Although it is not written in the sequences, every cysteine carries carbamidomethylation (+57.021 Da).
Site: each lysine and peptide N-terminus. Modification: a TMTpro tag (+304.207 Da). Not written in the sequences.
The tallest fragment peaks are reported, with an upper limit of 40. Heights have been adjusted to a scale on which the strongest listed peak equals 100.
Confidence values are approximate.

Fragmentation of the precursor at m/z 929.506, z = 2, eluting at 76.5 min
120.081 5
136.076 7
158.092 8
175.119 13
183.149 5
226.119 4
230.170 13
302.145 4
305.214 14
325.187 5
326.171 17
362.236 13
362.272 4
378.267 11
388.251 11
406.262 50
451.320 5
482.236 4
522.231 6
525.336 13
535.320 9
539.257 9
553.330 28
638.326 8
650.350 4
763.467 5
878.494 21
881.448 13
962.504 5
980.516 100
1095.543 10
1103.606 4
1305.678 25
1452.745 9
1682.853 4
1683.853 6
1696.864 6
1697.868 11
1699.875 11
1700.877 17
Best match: TFPLDVGSVVGYSGR
Match probability: 0.99
Modifications: only the fixed ones | Molecular formula: C78[13C]7H133N19[15N]2O25 | Calculated monoisotopic mass: 1856.9957 Da | Bond coverage: 9 of 14 | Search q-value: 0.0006 | Protein match: Prolyl endopeptidase (Prep, O70196) | Residues: 374-388 | Taxon: Rattus norvegicus
What each peak is:
175.12: y1
482.24: y4
539.26: y5
638.33: y6
881.45: y9
980.52: y10
1095.54: y11
1305.68: y13
1452.75: y14
406.26: b1
553.33: b2
763.47: b4
878.49: b5
158.09: y1-NH3
302.15: y3-NH3
522.23: y5-NH3
962.50: y10-H2O
535.32: b2-H2O
1103.61: b8-H2O
378.27: a1
525.34: a2
326.17: internal PLD
120.08: immonium F
136.08: immonium Y
305.21: tag ion

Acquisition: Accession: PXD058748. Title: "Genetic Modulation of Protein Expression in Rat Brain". Derived from Rattus norvegicus. Sample details: material: whole brain. The protease here was trypsin. Fragmentation was carried out by HCD, with Orbitrap Fusion as the instrument.